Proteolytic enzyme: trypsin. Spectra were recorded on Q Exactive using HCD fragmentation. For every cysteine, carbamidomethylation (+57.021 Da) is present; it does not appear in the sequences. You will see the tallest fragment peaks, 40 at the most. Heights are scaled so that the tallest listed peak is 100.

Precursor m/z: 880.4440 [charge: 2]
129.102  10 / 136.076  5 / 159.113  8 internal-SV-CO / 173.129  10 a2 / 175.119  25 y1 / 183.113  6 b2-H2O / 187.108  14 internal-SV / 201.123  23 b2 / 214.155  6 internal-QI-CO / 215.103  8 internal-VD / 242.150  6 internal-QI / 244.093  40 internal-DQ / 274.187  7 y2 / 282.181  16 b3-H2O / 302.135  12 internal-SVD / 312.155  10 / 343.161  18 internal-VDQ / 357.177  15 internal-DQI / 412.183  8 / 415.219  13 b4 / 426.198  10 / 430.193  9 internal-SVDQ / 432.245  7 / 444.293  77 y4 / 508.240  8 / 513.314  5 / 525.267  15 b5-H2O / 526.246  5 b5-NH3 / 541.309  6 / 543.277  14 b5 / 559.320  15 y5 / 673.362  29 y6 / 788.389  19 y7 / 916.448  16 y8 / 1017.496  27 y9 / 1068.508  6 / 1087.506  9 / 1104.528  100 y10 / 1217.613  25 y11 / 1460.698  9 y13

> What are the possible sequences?
LSVDQISTQDNN[Deamidated]GLVR
Estimated probability: 98%

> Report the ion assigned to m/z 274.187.
The peak at m/z 274.187 is the ion y2, which here means the last 2 residues (VR), charge 1+.